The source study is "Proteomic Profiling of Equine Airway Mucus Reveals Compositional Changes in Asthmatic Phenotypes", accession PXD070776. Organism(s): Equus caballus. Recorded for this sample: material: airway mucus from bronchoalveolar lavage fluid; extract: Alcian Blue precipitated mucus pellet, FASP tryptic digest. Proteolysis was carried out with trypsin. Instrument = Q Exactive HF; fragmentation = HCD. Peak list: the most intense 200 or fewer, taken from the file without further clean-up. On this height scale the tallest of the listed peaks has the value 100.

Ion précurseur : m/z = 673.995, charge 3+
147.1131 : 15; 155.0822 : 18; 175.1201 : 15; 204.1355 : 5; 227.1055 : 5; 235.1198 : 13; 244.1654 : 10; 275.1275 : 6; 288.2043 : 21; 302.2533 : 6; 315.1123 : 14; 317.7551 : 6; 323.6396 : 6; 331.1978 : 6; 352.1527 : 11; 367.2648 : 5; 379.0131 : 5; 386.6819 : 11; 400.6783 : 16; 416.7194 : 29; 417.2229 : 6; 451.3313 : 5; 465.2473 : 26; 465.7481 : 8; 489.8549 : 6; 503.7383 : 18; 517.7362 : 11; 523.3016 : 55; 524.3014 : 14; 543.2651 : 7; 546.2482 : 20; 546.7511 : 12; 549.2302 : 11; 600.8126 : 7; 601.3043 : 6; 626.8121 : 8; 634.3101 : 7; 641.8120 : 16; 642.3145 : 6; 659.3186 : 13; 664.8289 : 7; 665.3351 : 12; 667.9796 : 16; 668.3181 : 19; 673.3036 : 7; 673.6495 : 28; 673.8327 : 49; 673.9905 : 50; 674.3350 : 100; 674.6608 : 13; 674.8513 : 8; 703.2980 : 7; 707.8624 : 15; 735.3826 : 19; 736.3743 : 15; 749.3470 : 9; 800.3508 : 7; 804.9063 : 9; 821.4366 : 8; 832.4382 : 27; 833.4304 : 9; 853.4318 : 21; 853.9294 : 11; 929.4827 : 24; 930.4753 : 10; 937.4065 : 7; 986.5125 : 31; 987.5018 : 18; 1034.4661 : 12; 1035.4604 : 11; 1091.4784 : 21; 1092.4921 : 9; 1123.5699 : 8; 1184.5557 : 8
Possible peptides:
  GPC[+57.0215]PHGPPPHGPPPDGPPPR (confidence 99%)
PTMs: carbamidomethylation on C3; Calculated mass: 2018.9533 Da; Bond coverage: 14 of 19; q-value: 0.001; Source protein: Histidine-rich glycoprotein (hrg, A0A915VF08); Protein's organism: Equus caballus; Specificity: one end was not made by the enzyme; Residues the ladder does not order: G1-P2, P14-D15, G16-P19
Peaks accounted for: b2 155.0822; y1 175.1201; int PH 235.1198; b3 315.1123; b7^2+ 352.1527; b8^2+ 400.6783; y8^2+ 416.7194; y8^2+ iso1 417.2229; y9^2+ 465.2473; y9^2+ iso1 465.7481; b10^2+ 517.7362; y5 523.3016; y5 iso1 524.3014; b11^2+ 546.2482; b11^2+ iso1 546.7511; b5 549.2302; p-H2O^3+ 667.9796; p-H2O^3+ iso1 668.3181; p^3+ 673.9905; b7 703.2980; y14^2+ 707.8624; y7 735.3826; y15^2+ 736.3743; b15^2+ 749.3470; b8 800.3508; y16^2+ 804.9063; y8 832.4382; y17^2+ 853.4318; y17^2+ iso1 853.9294; y9 929.4827; y10 986.5125; b10 1034.4661; b10 iso1 1035.4604; b11 1091.4784; y11 1123.5699